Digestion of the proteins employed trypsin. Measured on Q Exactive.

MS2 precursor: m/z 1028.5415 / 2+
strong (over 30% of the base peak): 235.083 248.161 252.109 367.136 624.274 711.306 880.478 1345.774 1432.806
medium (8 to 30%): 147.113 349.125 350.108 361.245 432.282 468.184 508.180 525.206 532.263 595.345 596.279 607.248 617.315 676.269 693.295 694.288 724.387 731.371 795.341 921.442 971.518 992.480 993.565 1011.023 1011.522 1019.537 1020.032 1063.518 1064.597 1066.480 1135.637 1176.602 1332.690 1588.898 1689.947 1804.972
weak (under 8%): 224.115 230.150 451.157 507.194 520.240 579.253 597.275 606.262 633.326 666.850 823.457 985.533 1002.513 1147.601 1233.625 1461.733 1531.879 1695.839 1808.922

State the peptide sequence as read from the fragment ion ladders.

With a charge of 2+, the precursor at m/z 1028.5415 amounts to 2055.068 Da as a neutral molecule.

Stepping through the y ions from the C-terminus, beginning from water plus a proton (19.018):
y1 147.113: +128.095 = K
y2 248.161: +101.048 = T
y3 361.245: +113.084 = L/I
y4 432.282: +71.037 = A
y5 595.345: +163.063 = Y
y6 724.387: +129.042 = E
y7 823.457: +99.070 = V
y8 880.478: +57.021 = G
y9 993.565: +113.087 = L/I
y10 1064.597: +71.032 = A
y11 1135.637: +71.040 = A
y13 1345.774: +210.137 = a gap that fits L/I + P (order open)
y14 1432.806: +87.032 = S
y15 1531.879: +99.073 = V
y16 1588.898: +57.019 = G
y17 1689.947: +101.049 = T
y18 1804.972: +115.025 = D
Going from the last y ion to the whole peptide (MH+): 251.10 = a gap that fits H + N (order open)

b ladder, starting at 1.007 for a proton, read from the N-terminus:
b2 252.109: +251.102 = a gap that fits H + N (order open)
b3 367.136: +115.027 = D
b4 468.184: +101.048 = T
b5 525.206: +57.022 = G
b6 624.274: +99.068 = V
b7 711.306: +87.032 = S
b9 921.442: +210.136 = a gap that fits L/I + P (order open)
b10 992.480: +71.038 = A
b11 1063.518: +71.038 = A
b12 1176.602: +113.084 = L/I
b13 1233.625: +57.023 = G
b14 1332.690: +99.065 = V
b15 1461.733: +129.043 = E
b17 1695.839: +234.106 = a gap that fits A + Y, or F + S, or H + P (order open)
b18 1808.922: +113.083 = L/I
Going from the last b ion to the whole peptide (MH+ minus water): 229.14 = a gap that fits K + T (order open)

Result: {251.102}DTGVS{210.136}AALGVEYALTK, incomplete where a mass is shown. Mass does not tell L from I, so L stands for either.

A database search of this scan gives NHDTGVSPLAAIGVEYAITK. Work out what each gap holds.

- NH: calculated 251.102, observed 251.102
- PL: calculated 210.137, observed 210.136
The whole peptide comes to 2055.064 Da, against 2055.068 measured.

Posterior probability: 99%
Annotated peaks: y1 147.113, a2 224.115, y2-H2O 230.150, b2-NH3 235.083, y2 248.161, b2 252.109, b3-H2O 349.125, b3-NH3 350.108, y3 361.245, b3 367.136, y4 432.282, b4-NH3 451.157, b4 468.184, b5-H2O 507.194, b5-NH3 508.180, b5 525.206, b11++ 532.263, y5 595.345, a6 596.279, a6 13C 597.275, b6-H2O 606.262, b6-NH3 607.248, b13++ 617.315, b6 624.274, b14++ 666.850, b7-H2O 693.295, b7-H2O 13C 694.288, b7 711.306, y6 724.387, b15++ 731.371, y7 823.457, y8 880.478, b9 921.442, y19++ 971.518, b10 992.480, y9 993.565, parent-H2O++ 1019.537, parent-NH3++ 1020.032, b11 1063.518, y10 1064.597, y11 1135.637, b12 1176.602, b13 1233.625, b14 1332.690, y13 1345.774, y14 1432.806, b15 1461.733, y15 1531.879, y16 1588.898, y17 1689.947, b17 1695.839, y18 1804.972, b18 1808.922